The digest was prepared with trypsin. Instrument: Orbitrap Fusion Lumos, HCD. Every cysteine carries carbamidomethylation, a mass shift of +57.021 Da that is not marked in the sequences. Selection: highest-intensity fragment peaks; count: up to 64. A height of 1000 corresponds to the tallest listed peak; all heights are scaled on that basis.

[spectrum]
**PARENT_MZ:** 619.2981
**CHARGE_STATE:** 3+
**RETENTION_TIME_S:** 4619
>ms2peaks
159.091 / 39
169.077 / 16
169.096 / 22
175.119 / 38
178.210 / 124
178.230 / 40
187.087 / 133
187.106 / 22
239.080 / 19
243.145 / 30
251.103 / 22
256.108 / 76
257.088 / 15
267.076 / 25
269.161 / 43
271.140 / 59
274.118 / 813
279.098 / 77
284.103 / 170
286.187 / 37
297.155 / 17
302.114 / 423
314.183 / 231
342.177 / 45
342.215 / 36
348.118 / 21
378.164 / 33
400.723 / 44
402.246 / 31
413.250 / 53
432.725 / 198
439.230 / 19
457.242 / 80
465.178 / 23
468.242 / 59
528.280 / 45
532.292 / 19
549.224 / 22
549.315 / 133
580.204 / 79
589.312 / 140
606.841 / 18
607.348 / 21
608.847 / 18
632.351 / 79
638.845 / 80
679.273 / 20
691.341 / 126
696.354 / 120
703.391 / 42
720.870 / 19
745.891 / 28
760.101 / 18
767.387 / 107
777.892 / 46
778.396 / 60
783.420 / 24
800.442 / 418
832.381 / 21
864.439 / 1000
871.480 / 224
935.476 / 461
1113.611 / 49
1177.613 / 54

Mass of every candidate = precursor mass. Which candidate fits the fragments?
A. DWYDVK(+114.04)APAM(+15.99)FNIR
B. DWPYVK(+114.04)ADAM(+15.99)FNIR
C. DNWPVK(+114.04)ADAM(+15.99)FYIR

DWYDVK(+114.04)APAM(+15.99)FNIR, choice A.

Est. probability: 99%
What each peak is: {"159.091": "imm W", "169.096": "int AP", "175.119": "y1", "251.103": "int YD-CO", "274.118": "a2", "279.098": "int YD", "284.103": "b2-H2O", "286.187": "int K(+114.04)A-CO", "302.114": "b2", "314.183": "int K(+114.04)A", "342.215": "int VK(+114.04)", "378.164": "int YDV", "400.723": "y7-CH4SO^2", "402.246": "y3", "413.250": "int VK(+114.04)A", "432.725": "y7^2", "457.242": "int DVK(+114.04)", "465.178": "b3", "468.242": "y8^2", "528.280": "int DVK(+114.04)A", "532.292": "y4-NH3", "549.315": "y4", "580.204": "b4", "589.312": "y9^2", "632.351": "y5-CH4SO", "638.845": "y10^2", "679.273": "b5", "696.354": "y5", "703.391": "y6-CH4SO", "745.891": "y12-CH4SO^2", "767.387": "y6", "777.892": "y12^2", "778.396": "y12^2+i", "800.442": "y7-CH4SO", "832.381": "b13-H2O^2", "864.439": "y7", "871.480": "y8-CH4SO", "935.476": "y8", "1113.611": "y9-CH4SO", "1177.613": "y9"}